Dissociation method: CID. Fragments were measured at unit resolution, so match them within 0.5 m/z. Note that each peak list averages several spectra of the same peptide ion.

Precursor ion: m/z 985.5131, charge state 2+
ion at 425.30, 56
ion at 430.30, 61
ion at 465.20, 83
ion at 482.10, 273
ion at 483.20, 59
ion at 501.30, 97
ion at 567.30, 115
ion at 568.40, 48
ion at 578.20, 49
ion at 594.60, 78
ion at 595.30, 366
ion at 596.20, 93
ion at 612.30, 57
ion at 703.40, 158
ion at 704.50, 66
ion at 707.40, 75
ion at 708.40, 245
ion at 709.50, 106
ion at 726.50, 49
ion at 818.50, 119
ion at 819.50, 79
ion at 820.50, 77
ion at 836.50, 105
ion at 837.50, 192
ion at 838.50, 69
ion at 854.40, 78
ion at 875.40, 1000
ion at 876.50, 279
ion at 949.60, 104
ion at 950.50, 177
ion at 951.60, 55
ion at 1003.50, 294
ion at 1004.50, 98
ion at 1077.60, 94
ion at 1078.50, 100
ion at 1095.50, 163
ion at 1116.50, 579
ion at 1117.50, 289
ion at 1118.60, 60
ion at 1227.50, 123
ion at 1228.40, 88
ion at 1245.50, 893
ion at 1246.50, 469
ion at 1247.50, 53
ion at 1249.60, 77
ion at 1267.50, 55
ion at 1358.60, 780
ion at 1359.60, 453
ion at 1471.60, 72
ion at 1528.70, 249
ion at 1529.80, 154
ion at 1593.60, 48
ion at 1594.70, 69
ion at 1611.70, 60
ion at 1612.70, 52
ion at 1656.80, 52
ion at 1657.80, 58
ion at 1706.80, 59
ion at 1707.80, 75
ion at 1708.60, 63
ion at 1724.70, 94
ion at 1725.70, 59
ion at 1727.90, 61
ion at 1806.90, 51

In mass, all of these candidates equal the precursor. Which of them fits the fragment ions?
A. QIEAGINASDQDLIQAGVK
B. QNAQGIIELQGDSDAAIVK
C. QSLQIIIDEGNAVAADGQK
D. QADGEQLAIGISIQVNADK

B: QNAQGIIELQGDSDAAIVK.

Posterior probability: 0.99
Marked peaks:
425.30 b4-NH3
430.30 y4
482.10 b5-NH3
501.30 y5
595.30 b6-NH3
596.20 b6-NH3 13C
612.30 b6
703.40 y7
704.50 y7 13C
707.40 b7-H2O
708.40 b7-NH3
709.50 b7-NH3 13C
818.50 y8
819.50 y8 13C
836.50 b8-H2O
837.50 b8-NH3
838.50 b8-NH3 13C
854.40 b8
875.40 y9
876.50 y9 13C
949.60 b9-H2O
950.50 b9-NH3
951.60 b9-NH3 13C
1003.50 y10
1004.50 y10 13C
1077.60 b10-H2O
1078.50 b10-NH3
1095.50 b10
1116.50 y11
1117.50 y11 13C
1227.50 y12-H2O
1228.40 y12-H2O 13C
1245.50 y12
1246.50 y12 13C
1249.60 b12-H2O
1267.50 b12
1358.60 y13
1359.60 y13 13C
1471.60 y14
1528.70 y15
1529.80 y15 13C
1593.60 b16-H2O
1594.70 b16-NH3
1611.70 b16
1612.70 b16 13C
1656.80 y16
1657.80 y16 13C
1706.80 b17-H2O
1707.80 b17-NH3
1724.70 b17
1725.70 b17 13C
1727.90 y17
1806.90 b18-NH3